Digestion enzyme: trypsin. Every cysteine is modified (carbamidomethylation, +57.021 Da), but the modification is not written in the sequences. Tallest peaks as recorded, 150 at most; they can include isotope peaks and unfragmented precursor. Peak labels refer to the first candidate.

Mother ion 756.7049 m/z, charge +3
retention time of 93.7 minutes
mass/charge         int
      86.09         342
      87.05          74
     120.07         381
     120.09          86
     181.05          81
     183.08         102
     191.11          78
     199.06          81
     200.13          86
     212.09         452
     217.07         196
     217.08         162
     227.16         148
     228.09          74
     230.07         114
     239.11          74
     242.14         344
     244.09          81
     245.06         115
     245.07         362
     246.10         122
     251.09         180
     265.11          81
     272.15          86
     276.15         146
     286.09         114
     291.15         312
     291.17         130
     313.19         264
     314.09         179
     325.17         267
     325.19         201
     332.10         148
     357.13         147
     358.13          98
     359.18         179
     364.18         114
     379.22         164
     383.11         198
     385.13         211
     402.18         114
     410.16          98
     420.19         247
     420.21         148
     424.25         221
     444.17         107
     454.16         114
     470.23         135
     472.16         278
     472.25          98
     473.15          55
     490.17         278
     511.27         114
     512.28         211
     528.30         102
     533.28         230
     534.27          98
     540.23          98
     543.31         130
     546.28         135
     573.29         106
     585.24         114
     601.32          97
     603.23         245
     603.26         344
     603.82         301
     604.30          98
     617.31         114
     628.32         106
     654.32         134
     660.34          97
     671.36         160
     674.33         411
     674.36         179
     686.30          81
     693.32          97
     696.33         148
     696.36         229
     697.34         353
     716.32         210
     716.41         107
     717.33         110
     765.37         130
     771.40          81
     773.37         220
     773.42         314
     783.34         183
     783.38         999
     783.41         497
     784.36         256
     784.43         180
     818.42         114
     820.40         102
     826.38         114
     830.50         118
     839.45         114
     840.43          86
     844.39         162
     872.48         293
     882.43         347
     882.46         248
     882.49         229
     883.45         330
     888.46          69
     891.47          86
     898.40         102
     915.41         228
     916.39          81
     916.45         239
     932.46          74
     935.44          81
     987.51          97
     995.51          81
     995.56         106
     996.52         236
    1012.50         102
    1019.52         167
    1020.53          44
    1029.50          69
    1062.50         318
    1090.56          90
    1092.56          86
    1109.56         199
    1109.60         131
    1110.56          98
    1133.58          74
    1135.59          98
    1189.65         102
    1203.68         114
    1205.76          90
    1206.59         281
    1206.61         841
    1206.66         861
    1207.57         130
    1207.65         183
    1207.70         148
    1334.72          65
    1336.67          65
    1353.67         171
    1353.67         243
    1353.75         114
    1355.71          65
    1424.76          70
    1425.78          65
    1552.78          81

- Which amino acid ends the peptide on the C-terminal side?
  Lysine (K)

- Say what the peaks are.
  - y3 +GSK, 291.17
- y4 +E, 420.21
- y5 +I, 533.28
- y6 +Y, 696.36
- y7 +S, 783.38
- y8 +V, 882.46
- y9 +L, 995.56
- y10 +N, 1109.60
- y11 +P, 1206.66
- y11++, 603.82
- y13 +AF, 1424.76
- y14 +Q, 1552.78
- b5, 490.17
- b6 +I, 603.26
- b10, 1062.50
- y7-H2O, 765.37
- y10-NH3, 1092.56
- y12-NH3, 1336.67
- b5-H2O, 472.16
- b6-H2O, 585.24
- b8-H2O, 826.38
- b9-NH3, 898.40
- a2, 217.08
- int LQA, 313.19
- int PNL, 325.19
- int PNLVSY, 674.36
- y11 13C, 1207.65

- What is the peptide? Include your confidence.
  DESSAILQAFPNLVSYIEGSK (very high, 99%)

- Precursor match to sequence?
  Calculated m/z: 756.7180; error: -17.3 ppm.

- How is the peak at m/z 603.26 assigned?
  Peak m/z 603.26 -> b6: the first 6 residues (DESSAI), charge 1+.

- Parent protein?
  Bifunctional enzyme IspD/IspF (ispDF, A0AAE7ASN1, Helicobacter pylori), residues 203 to 223.

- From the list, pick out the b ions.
  b5, b6 and b10.